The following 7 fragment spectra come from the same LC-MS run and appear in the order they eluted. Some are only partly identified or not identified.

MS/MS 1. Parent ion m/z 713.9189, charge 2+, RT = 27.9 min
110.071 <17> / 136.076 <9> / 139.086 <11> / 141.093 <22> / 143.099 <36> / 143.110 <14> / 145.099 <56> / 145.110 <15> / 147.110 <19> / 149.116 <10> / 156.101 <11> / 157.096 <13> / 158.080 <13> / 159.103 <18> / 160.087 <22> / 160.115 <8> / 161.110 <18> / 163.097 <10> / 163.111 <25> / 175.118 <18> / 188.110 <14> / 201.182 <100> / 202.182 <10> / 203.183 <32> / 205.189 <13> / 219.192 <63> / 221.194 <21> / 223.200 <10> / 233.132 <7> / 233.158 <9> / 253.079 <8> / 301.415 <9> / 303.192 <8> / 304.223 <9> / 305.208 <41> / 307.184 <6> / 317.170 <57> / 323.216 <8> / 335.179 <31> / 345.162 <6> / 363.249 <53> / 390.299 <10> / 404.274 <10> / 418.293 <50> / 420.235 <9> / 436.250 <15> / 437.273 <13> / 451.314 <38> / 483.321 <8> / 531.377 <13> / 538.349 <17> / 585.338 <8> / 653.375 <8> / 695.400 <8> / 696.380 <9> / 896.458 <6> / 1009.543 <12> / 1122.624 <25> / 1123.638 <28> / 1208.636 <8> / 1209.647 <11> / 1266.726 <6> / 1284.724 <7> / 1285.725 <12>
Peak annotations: 390.299 [a1] | 418.293 [b1] | 451.314 [y1] | 531.377 [b2] | 538.349 [y2] | 653.375 [y3] | 896.458 [y5] | 1009.543 [y6]
ID: [iTRAQ8plex]-IINEDSK[iTRAQ8plex] (0.65)

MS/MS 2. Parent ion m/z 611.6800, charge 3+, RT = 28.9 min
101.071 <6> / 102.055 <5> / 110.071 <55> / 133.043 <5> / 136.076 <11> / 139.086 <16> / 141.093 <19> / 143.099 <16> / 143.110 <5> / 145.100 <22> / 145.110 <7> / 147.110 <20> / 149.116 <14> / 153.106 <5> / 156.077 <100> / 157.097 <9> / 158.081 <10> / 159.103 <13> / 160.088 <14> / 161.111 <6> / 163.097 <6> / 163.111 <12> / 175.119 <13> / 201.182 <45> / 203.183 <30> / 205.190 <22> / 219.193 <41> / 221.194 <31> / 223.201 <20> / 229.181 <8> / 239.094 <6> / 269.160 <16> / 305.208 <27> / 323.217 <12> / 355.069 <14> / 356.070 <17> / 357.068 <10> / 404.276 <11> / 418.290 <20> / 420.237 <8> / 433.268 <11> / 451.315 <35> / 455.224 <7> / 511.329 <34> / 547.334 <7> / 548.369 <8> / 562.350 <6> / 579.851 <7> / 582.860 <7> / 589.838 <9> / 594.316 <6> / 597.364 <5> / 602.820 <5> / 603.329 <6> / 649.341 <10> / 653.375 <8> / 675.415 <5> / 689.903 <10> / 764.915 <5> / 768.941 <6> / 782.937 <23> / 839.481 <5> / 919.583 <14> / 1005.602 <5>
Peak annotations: 101.071 [imm(Q)] | 102.055 [imm(E)] | 110.071 [imm(H)] | 156.077 [y1] | 269.160 [y2] | 418.290 [b1] | 455.224 [y4] | 547.334 [b2] | 582.860 [b5++] | 689.903 [b7++] | 782.937 [b9++] | 839.481 [b10++]
ID: [iTRAQ8plex]-IEQGK[iTRAQ8plex]VDGELH (0.99)
Molecular formula: C66[13C]14H133N21[15N]2O25
Calculated mass: 1832.0253 Da
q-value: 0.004
Taxon: Penaeus vannamei
Residues whose order the peaks leave open: Q3-K5, V6-D7, G8-E9

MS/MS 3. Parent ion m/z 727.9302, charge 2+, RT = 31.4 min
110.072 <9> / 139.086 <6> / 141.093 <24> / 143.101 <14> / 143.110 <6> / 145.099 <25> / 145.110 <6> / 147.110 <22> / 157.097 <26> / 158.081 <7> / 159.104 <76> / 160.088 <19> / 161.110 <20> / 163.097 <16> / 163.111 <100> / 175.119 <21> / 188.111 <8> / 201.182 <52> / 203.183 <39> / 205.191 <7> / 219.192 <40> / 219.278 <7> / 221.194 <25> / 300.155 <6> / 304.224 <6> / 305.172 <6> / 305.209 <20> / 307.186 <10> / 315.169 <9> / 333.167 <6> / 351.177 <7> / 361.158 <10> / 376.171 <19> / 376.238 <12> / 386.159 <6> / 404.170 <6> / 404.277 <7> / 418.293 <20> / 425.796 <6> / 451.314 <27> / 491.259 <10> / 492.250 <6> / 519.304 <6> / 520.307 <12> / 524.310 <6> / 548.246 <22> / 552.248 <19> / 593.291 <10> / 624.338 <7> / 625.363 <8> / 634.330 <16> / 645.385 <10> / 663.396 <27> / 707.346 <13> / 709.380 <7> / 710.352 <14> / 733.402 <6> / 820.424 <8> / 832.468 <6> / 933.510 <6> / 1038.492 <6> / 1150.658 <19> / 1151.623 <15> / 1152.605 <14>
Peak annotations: 451.314 [y1] | 707.346 [b4] | 820.424 [b5] | 933.510 [b6]
ID: [iTRAQ8plex]-ASEDLIAK[iTRAQ8plex] (0.40); alternatively [iTRAQ8plex]-EGNARTAK[iTRAQ8plex] (0.10)
Another sequence also explains some of the peaks.

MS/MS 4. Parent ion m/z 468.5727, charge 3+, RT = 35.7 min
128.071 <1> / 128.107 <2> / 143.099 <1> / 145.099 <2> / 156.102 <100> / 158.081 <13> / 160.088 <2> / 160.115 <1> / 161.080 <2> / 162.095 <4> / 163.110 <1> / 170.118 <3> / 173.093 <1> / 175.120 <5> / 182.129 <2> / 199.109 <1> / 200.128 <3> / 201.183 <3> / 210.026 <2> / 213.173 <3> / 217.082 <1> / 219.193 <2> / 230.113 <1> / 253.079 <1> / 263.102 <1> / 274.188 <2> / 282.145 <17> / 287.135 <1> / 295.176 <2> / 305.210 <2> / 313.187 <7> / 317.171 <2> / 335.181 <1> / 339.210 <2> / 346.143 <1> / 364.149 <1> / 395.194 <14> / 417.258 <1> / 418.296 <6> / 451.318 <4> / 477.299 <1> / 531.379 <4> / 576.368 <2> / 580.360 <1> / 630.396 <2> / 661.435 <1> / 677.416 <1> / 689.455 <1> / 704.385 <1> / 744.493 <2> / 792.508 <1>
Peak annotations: 217.082 [b2] | 305.210 [cleaved tag] | 339.210 [y3++] | 346.143 [b3-H2O] | 364.149 [b3] | 451.318 [y1] | 580.360 [y2] | 677.416 [y3]
ID: TDFDTFPEK[iTRAQ8plex] (0.50)

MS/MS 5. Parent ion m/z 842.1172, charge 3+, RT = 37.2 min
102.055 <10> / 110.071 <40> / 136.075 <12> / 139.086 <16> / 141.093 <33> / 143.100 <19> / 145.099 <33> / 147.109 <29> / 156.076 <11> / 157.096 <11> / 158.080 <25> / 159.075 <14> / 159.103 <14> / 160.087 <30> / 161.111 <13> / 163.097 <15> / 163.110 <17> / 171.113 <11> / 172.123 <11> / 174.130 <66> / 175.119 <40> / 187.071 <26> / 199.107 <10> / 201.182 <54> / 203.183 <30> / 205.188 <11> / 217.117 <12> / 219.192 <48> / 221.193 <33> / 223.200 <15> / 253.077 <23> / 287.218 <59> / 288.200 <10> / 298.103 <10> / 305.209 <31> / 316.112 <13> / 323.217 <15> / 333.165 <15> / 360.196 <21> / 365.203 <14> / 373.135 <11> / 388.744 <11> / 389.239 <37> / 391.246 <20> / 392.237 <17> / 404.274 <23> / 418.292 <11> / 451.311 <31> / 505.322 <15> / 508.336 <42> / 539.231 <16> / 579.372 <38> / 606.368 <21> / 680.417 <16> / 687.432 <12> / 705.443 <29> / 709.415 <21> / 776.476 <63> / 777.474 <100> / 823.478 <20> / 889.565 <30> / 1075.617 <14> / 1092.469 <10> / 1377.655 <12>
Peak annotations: 102.055 [imm(E)] | 298.103 [int GEE-H2O] | 305.209 [cleaved tag] | 316.112 [int GEE] | 373.135 [int N[Deamidated]AGE] | 389.239 [y5++] | 392.237 [b1] | 451.311 [y1] | 505.322 [b2] | 508.336 [y2] | 579.372 [y3] | 606.368 [b3] | 680.417 [y4] | 687.432 [b4-H2O] | 705.443 [b4] | 776.476 [b5] | 777.474 [y5] | 889.565 [b6] | 1075.617 [b8]
ID: [iTRAQ8plex]-SITVALN[Deamidated]AGEEADGNPTAGK[iTRAQ8plex] (0.90); alternatively [iTRAQ8plex]-SITVALNAGEEADGN[Deamidated]PTAGK[iTRAQ8plex] (0.05)
Positional isomers that this scan does not fully resolve.
Molecular formula: C93[13C]14H178N28[15N]2O39
Calculated mass: 2523.3278 Da
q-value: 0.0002
Taxon: Penaeus vannamei
Residues whose order the peaks leave open: N7-A8, G9-N15

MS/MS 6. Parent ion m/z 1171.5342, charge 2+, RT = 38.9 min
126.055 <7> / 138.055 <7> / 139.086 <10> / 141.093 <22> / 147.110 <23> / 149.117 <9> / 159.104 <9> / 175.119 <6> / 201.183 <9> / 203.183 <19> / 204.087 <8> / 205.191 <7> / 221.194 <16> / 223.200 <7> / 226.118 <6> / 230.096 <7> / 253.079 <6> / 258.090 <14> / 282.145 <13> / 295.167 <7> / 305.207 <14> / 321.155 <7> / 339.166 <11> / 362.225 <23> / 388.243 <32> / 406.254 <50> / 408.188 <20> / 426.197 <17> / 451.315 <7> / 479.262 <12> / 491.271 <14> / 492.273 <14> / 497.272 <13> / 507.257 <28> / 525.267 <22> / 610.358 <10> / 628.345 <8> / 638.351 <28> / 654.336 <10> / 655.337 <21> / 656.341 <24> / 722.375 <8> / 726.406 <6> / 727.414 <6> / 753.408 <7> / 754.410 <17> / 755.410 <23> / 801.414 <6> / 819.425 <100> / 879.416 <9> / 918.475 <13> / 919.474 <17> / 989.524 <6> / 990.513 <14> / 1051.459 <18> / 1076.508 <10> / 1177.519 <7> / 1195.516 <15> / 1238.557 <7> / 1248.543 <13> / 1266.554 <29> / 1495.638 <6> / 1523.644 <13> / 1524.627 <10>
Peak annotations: 282.145 [int PPS] | 295.167 [y2] | 339.166 [int PPSG] | 406.254 [b1] | 426.197 [int PPSGS] | 525.267 [int PPSGSV] | 722.375 [y7] | 801.414 [y8-H2O] | 819.425 [y8] | 879.416 [b5] | 1051.459 [b7] | 1076.508 [y10] | 1177.519 [b9-H2O] | 1195.516 [b9] | 1238.557 [a10] | 1248.543 [b10-H2O] | 1266.554 [b10] | 1495.638 [a12] | 1523.644 [b12]
ID: [iTRAQ8plex]-TPC[Carbamidomethyl]SEGDGSAPC[Carbamidomethyl]PPSGSVLY (0.90)
Molecular formula: C91[13C]7H152N25[15N]O36S2
Calculated mass: 2341.0509 Da
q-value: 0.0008
Taxon: Penaeus vannamei
Residues whose order the peaks leave open: P2-E5, G6-D7, G8-S9, P11-C12, P14-V18, L19-Y20

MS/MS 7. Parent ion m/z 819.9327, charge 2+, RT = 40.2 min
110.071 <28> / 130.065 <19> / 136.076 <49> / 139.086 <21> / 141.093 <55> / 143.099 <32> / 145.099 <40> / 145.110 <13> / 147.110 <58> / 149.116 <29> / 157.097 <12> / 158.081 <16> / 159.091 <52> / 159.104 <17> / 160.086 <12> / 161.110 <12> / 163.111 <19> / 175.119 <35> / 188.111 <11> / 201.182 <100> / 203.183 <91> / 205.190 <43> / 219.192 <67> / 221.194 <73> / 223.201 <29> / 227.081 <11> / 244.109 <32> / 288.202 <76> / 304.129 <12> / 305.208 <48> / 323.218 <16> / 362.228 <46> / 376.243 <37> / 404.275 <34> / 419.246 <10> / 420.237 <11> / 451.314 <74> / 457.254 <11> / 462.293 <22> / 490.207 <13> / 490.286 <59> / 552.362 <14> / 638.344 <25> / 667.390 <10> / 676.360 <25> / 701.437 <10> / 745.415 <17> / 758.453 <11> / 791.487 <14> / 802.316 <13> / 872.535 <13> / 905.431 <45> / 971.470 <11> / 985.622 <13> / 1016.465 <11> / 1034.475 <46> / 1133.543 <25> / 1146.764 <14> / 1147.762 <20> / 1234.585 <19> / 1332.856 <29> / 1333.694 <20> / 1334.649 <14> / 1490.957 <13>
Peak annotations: 305.208 [cleaved tag] | 376.243 [b1] | 451.314 [y1] | 638.344 [b3] | 667.390 [y3] | 971.470 [b6]
ID: [iTRAQ8plex]-AFDAFDTDK[iTRAQ8plex] at M+1 (0.25)

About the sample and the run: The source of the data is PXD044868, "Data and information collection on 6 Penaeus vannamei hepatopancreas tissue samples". Taxonomy: Penaeus vannamei. The sample: material: hepatopancreas; treatment: white spot syndrome virus infection; time: 12 h post infection. Peptides were generated by digestion with trypsin. The instrument in this experiment was Q Exactive HF.